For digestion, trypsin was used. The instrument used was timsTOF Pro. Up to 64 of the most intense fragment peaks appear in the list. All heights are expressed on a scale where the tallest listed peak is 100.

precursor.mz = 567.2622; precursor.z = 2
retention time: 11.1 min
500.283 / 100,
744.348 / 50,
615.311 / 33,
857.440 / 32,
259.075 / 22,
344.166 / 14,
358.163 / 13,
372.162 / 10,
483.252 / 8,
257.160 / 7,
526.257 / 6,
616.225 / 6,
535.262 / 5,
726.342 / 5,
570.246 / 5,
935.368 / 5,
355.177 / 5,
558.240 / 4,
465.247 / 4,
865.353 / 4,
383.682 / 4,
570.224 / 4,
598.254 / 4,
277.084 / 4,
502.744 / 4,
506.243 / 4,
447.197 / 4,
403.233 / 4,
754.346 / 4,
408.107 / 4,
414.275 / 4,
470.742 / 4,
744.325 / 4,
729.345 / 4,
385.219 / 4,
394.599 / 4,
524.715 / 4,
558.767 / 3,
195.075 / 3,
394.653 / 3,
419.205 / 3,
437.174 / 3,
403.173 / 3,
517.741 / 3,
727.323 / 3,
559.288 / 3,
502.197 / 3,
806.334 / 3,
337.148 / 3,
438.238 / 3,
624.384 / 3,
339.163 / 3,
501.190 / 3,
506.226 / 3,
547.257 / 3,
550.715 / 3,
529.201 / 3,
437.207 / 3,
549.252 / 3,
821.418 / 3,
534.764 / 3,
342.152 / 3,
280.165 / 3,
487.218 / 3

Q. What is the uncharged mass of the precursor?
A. Taking the proton mass 1.00728 off the m/z and then multiplying by 2 gives 1132.510 Da.

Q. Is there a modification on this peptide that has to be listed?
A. Yes, it has oxidation on M2.

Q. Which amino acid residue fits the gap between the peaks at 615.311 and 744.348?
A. The gap comes to 129.037. The residue that fits is glutamate (E), residue mass 129.043.

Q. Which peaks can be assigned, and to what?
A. 403.23 = y3 +QQK, 500.28 = y4 +P, 615.31 = y5 +D, 744.35 = y6 +E, 857.44 = y7 +I, 502.74 = y8++ +M(ox), 277.08 = b2 +EM(ox), 257.16 = y2-H2O, 385.22 = y3-H2O, 483.25 = y4-NH3, 726.34 = y6-H2O, 727.32 = y6-NH3, 470.74 = y8-CH4SO++, 259.08 = b2-H2O, 372.16 = b3-H2O, 616.23 = b5-H2O, 535.26 = p-CH4SO++, 358.16 = IED internal

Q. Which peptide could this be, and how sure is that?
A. EM(ox)IEDPQQK, very high

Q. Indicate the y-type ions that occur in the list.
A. y3, y4, y5, y6, y7 and y8.

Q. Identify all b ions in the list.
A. b2.

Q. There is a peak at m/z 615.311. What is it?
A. What appears at m/z 615.311 is y5, namely the last 5 residues (DPQQK), charge 1+.

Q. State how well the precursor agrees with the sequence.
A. +2.5 ppm, based on a calculated m/z of 567.2608.